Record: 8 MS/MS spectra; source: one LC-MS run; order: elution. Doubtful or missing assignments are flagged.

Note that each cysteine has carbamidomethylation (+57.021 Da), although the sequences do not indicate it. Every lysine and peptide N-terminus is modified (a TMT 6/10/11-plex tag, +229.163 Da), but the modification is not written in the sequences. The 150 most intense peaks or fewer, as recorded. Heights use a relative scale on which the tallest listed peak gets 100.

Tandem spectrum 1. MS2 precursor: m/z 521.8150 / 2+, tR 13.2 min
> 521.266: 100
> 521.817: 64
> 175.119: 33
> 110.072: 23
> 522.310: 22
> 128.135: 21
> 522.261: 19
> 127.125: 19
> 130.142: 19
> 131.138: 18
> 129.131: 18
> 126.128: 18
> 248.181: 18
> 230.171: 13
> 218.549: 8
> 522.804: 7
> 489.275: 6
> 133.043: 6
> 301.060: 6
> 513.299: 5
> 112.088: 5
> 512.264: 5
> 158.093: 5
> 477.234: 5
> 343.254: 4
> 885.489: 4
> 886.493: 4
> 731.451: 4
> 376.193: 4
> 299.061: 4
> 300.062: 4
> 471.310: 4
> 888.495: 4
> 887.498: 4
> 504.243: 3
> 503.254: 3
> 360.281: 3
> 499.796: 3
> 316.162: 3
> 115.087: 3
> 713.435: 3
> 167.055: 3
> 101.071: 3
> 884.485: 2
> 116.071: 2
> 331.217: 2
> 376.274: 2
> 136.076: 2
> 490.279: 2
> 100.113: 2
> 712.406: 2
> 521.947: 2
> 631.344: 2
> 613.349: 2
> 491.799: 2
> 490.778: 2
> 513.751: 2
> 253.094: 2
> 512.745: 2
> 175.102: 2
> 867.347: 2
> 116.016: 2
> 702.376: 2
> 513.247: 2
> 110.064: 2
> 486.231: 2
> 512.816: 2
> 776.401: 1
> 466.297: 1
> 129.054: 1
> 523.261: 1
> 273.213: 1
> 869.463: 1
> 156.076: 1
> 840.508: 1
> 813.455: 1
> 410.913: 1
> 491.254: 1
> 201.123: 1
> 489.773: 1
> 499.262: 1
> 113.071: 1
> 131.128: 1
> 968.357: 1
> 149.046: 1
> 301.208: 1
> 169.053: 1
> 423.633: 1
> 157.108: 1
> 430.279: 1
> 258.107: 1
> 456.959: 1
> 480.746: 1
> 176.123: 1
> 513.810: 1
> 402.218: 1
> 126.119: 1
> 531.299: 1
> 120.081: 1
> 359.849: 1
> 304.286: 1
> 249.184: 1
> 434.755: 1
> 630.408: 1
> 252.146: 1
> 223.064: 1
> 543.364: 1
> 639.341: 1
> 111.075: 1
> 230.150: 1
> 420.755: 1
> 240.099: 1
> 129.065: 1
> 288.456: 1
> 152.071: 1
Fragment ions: 175.119 is y1 +R, 613.349 is y5, 712.406 is y6 +V, 331.217 is b1 +T, 430.279 is b2 +V, 543.364 is b3 +L, 630.408 is b4 +S, 731.451 is b5 +T, 434.755 is b6^2 +H, 157.108 is y1-H2O, 158.093 is y1-NH3, 713.435 is b5-H2O, 512.816 is prec-H2O^2, 513.299 is prec-NH3^2, 110.072 is imm. H, 112.088 is imm. R-NH3, 230.171 is cleaved tag, 126.119 is reporter, 126.128 is reporter, 127.125 is reporter, 128.135 is reporter, 129.131 is reporter, 130.142 is reporter, 131.138 is reporter, 111.075 is imm. H iso1, 176.123 is y1 iso1
Assignment: TVLSTHR
Estimated confidence: more likely than not
Precursor neutral mass: 1041.615 Da

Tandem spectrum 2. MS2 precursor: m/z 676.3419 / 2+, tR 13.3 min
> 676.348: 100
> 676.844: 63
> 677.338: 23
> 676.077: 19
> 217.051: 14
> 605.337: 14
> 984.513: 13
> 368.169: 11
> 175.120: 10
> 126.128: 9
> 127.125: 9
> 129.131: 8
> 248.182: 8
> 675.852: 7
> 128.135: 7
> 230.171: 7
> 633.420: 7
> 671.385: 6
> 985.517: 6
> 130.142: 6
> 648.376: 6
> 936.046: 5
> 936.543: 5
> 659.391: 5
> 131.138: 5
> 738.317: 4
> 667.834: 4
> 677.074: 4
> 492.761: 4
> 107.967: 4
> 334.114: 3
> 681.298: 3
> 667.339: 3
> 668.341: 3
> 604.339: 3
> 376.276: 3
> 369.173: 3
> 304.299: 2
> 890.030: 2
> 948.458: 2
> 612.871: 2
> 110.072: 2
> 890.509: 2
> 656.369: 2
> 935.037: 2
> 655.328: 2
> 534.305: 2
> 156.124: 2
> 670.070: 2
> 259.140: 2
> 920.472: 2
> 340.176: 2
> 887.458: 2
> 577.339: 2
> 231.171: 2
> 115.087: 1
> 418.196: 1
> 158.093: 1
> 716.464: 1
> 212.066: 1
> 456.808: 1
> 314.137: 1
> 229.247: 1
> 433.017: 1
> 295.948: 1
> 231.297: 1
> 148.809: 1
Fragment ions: none made
Assignment: none found
Precursor neutral mass: 1350.669 Da

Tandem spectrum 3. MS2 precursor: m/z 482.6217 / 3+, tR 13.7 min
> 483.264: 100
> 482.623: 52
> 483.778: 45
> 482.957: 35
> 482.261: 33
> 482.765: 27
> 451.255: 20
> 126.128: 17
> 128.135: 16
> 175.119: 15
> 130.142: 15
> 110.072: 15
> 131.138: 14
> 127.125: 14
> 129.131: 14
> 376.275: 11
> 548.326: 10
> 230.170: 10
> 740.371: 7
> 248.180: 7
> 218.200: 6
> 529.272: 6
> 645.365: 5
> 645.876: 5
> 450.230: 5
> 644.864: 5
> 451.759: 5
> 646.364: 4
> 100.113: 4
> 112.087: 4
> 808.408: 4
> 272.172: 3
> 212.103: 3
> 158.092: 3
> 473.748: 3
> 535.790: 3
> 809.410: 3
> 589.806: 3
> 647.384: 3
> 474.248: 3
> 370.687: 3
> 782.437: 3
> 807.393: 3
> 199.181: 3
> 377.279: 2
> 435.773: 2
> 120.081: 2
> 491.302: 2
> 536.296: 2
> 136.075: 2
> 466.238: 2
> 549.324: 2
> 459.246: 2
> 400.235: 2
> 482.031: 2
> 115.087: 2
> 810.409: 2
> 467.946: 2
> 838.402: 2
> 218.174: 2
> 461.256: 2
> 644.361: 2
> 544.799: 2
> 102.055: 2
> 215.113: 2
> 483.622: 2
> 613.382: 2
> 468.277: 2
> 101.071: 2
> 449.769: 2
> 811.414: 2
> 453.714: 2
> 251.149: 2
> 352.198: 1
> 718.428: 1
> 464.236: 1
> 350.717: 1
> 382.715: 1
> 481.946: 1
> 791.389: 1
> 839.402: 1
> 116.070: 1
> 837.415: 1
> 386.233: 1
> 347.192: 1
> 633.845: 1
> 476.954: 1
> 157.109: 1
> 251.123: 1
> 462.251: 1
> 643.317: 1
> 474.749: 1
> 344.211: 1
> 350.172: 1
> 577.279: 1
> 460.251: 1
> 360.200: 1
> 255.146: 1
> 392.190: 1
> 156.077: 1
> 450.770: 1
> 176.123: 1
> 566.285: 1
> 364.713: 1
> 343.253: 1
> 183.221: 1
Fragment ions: 376.275 is y1 +K, 491.302 is y2 +D, 548.326 is y3 +G, 647.384 is y4 +V, 718.428 is y5 +A, 364.713 is b5^2, 400.235 is b6^2 +A, 449.769 is b7^2 +V, 535.790 is b9^2 +GD, 350.717 is y5-H2O^2, 473.748 is y8-NH3^2, 782.437 is b6-NH3, 482.623 is prec^3, 112.087 is imm. R-NH3, 230.170 is cleaved tag, 126.128 is reporter, 127.125 is reporter, 128.135 is reporter, 129.131 is reporter, 130.142 is reporter, 131.138 is reporter, 377.279 is y1 iso1, 474.248 is y8-NH3^2 iso1, 474.749 is y8-NH3^2 iso2, 482.957 is prec^3 iso1, 536.296 is b9^2 iso1, 549.324 is y3 iso1
Assignment: RPGSTAVGDK
Estimated confidence: more likely than not
Precursor neutral mass: 1444.843 Da

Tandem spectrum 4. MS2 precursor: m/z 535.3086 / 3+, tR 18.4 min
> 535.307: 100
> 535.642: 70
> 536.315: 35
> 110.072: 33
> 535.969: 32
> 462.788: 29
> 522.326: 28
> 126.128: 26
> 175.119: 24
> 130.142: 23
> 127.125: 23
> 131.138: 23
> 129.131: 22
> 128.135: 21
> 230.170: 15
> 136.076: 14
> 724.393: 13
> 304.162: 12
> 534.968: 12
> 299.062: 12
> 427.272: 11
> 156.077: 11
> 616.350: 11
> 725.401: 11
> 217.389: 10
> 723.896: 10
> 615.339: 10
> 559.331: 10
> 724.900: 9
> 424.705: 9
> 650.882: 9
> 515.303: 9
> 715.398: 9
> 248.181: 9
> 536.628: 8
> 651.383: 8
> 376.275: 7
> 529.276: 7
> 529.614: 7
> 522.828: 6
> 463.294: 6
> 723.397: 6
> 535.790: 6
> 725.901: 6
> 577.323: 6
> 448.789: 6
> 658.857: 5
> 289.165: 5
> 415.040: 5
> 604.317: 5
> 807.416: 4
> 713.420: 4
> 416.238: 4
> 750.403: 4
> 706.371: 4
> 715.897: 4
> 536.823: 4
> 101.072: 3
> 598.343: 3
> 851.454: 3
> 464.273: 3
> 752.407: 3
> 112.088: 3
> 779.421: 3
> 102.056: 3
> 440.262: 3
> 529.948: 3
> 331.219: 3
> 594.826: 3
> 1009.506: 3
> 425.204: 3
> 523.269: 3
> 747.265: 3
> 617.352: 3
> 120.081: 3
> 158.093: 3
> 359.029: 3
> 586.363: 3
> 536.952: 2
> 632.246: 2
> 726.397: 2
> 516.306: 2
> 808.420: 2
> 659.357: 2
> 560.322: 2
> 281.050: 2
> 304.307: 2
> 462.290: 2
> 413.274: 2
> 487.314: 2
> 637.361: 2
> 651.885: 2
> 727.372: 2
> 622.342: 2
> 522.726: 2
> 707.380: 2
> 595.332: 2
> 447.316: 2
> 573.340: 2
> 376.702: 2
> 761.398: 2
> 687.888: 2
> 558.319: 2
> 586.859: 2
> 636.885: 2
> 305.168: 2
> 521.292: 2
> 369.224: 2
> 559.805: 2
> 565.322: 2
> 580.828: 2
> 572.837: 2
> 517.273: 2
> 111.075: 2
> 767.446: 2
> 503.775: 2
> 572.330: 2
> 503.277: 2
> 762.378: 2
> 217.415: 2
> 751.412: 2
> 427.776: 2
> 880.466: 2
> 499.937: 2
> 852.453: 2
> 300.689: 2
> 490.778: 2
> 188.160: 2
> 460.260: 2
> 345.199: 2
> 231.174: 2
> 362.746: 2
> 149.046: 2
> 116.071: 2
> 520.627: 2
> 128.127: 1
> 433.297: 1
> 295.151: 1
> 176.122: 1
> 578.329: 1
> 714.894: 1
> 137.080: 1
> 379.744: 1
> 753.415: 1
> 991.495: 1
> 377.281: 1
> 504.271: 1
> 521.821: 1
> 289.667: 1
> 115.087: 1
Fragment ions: 175.119 is y1 +R, 304.162 is y2 +E, 572.837 is y8^2, 637.361 is y9^2 +E, 331.219 is b1 +T, 460.260 is b2 +E, 517.273 is b3 +G, 604.317 is b4 +S, 586.363 is b7^2 +PLK, 650.882 is b8^2 +E, 715.398 is b9^2 +E, 158.093 is y1-NH3, 535.307 is prec^3, 102.056 is imm. E, 112.088 is imm. R-NH3, 230.170 is cleaved tag, 126.128 is reporter, 127.125 is reporter, 128.127 is reporter, 128.135 is reporter, 129.131 is reporter, 130.142 is reporter, 131.138 is reporter, 176.122 is y1 iso1, 231.174 is cleaved tag iso1, 305.168 is y2 iso1, 535.642 is prec^3 iso1, 573.340 is y8^2 iso1, 586.859 is b7^2 iso1, 651.383 is b8^2 iso1, 651.885 is b8^2 iso2, 715.897 is b9^2 iso1
Assignment: TEGSPLKEER
Estimated confidence: more likely than not
Precursor neutral mass: 1602.904 Da

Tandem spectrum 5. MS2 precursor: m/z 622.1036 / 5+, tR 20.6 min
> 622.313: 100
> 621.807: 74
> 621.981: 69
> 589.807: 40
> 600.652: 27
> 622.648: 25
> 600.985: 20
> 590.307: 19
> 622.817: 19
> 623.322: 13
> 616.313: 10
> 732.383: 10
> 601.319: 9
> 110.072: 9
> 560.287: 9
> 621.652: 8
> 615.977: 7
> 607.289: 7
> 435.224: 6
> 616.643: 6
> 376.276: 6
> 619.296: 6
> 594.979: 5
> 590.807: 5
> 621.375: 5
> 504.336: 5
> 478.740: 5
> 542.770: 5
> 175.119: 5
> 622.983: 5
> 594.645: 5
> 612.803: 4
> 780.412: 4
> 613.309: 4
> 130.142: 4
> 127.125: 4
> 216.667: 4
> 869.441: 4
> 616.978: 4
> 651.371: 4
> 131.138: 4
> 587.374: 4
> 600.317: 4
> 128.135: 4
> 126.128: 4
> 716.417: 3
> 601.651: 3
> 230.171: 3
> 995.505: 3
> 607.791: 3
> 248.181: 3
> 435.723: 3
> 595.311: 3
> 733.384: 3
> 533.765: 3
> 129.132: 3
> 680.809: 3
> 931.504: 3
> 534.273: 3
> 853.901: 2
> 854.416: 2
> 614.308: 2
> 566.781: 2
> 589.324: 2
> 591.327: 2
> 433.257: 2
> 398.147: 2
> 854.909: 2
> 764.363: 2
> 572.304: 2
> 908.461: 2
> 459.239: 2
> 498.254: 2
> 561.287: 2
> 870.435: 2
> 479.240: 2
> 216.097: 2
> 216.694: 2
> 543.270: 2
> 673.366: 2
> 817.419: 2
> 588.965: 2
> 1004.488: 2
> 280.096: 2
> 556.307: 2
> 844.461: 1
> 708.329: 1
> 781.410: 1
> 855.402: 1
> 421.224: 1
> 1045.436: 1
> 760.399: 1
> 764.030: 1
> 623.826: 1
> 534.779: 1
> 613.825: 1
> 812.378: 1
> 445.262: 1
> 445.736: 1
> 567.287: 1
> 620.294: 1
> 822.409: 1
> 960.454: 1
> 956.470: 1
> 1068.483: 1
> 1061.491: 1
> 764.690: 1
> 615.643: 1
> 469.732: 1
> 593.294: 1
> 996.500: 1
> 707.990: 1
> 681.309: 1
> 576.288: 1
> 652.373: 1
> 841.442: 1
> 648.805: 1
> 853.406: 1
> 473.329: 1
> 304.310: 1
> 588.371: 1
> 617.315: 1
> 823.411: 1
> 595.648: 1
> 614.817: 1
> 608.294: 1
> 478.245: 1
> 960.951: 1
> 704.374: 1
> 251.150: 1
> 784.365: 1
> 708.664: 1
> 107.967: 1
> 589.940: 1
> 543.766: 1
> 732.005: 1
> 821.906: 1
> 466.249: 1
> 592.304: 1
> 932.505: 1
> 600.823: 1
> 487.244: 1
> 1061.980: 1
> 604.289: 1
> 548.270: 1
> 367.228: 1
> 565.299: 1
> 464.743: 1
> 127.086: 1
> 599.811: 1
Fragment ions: none made
Assignment: unassigned
Precursor neutral mass: 3105.482 Da
A peptide near this m/z would explain some peaks: MEELHSQEM(ox)QK, charge 3, m/z 621.98; its peaks: 376.276 is y1, 504.336 is y2, 619.296 is b3, 651.371 is y3, 732.383 is b4, 780.412 is y4, 869.441 is b5, 956.470 is b6, 995.505 is y6

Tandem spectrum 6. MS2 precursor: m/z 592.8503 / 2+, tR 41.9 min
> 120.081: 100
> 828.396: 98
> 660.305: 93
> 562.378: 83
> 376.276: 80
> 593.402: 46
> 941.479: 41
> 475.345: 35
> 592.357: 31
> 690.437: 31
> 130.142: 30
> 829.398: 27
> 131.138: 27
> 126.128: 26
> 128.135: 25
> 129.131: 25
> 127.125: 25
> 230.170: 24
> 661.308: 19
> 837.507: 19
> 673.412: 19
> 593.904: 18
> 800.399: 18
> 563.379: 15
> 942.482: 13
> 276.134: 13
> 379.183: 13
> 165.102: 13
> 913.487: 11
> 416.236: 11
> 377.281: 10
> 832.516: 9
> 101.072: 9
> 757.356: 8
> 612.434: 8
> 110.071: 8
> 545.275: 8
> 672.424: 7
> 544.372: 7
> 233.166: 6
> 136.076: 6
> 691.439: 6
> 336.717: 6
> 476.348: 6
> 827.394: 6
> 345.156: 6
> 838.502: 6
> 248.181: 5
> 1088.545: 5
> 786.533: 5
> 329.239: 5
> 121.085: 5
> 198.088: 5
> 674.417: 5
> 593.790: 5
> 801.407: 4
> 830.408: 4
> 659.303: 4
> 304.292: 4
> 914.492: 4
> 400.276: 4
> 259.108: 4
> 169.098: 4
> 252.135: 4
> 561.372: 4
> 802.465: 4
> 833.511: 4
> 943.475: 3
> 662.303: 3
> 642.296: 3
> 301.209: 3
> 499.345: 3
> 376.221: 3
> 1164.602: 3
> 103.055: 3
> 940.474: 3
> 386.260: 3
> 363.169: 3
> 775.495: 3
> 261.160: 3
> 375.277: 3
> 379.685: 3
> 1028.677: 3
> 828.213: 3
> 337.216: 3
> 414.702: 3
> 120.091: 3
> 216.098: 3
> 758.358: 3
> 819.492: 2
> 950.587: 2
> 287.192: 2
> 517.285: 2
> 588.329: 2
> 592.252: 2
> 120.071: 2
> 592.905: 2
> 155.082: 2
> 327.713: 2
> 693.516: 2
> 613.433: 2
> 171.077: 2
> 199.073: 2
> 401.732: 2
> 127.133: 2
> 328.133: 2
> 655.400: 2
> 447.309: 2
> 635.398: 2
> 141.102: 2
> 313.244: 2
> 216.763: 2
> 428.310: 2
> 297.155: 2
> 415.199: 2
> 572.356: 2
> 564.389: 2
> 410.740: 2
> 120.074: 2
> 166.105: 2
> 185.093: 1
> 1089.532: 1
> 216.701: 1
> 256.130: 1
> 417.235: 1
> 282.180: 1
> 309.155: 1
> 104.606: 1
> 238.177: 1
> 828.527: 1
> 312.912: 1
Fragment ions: none made
Assignment: no reliable match
Precursor neutral mass: 1183.686 Da
A peptide near this m/z would explain some peaks: ADEDPALFQSVK, charge 3, m/z 593.33; its peaks: 376.276 is y1, 416.236 is b2, 475.345 is y2, 545.275 is b3, 562.378 is y3, 660.305 is b4, 690.437 is y4, 757.356 is b5, 828.396 is b6, 837.507 is y5, 941.479 is b7, 950.587 is y6, 1088.545 is b8

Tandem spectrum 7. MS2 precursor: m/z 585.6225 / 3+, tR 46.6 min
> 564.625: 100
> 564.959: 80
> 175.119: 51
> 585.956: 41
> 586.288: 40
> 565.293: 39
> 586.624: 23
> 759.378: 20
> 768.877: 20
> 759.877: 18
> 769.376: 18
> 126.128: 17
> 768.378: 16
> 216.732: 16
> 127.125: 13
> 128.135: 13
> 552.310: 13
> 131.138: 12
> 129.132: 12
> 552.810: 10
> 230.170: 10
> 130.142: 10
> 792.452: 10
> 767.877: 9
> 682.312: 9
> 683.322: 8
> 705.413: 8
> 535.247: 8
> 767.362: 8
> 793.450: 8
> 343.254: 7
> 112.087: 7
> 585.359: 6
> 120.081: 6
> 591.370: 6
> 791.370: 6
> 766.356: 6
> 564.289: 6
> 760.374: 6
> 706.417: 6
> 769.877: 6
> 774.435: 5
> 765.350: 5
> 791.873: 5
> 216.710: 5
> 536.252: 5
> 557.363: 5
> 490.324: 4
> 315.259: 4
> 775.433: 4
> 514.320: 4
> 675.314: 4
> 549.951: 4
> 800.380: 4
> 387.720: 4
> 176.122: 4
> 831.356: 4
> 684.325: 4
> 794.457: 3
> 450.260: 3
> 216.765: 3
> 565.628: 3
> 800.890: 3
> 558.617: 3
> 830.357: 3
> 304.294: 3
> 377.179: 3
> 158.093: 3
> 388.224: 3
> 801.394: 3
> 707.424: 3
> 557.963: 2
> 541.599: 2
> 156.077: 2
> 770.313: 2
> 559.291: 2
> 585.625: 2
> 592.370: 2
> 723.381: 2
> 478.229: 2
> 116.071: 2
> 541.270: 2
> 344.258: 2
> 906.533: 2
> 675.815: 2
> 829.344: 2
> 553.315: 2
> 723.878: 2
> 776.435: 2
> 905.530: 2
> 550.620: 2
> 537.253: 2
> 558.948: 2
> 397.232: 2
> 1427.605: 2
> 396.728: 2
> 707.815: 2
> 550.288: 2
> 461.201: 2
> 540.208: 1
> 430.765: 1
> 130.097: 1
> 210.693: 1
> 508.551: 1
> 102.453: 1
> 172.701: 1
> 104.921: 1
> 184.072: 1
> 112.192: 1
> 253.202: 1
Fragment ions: none made
Assignment: unassigned
Precursor neutral mass: 1753.846 Da

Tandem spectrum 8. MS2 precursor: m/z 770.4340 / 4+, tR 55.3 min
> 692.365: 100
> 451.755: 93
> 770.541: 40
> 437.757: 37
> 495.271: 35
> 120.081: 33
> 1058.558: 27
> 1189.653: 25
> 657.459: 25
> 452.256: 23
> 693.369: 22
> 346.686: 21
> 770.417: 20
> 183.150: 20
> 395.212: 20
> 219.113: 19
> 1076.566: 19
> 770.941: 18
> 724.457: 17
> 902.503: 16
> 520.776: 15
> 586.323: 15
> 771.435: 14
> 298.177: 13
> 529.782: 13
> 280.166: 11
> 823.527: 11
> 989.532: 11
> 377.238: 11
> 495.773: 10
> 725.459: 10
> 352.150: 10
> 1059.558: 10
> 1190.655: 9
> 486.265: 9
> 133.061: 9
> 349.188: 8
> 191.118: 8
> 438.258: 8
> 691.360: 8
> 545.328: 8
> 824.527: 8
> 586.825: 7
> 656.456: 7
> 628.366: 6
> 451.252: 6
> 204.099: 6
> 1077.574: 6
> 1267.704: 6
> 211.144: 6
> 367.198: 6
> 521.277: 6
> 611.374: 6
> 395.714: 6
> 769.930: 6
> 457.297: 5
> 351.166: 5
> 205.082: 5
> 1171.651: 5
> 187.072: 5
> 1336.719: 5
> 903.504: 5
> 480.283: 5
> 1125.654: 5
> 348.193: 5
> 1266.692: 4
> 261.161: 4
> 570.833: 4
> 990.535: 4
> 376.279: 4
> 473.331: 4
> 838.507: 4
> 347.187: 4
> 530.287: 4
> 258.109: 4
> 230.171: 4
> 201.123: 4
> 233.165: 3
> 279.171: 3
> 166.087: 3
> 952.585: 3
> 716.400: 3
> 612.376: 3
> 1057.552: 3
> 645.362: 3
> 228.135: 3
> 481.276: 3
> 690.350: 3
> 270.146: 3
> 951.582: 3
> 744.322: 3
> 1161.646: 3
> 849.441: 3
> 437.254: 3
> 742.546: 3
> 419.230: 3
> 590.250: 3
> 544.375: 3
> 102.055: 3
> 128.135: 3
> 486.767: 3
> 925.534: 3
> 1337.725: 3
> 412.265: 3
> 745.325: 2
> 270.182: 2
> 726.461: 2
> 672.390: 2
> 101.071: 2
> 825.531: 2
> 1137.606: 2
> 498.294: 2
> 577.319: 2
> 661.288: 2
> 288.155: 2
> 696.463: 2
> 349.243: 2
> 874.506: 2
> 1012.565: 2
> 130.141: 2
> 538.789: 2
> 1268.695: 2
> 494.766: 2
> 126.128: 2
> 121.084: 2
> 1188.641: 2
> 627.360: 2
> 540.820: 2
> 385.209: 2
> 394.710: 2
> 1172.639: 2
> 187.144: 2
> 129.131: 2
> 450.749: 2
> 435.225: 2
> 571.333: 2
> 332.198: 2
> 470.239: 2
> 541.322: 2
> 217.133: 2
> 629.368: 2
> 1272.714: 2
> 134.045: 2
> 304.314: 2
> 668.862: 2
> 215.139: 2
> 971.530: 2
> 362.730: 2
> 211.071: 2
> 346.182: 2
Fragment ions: none made
Assignment: no reliable match
Precursor neutral mass: 3077.707 Da

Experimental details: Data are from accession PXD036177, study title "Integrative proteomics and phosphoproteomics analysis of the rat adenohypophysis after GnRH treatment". This sample is of Rattus norvegicus origin. Experimental condition: material: adenohypophysis; multiplexed conditions: negative control and GnRH (gonadorelin) treated. Peptides were produced with trypsin as the protease. Fragment spectra were generated by HCD and measured on Q Exactive HF.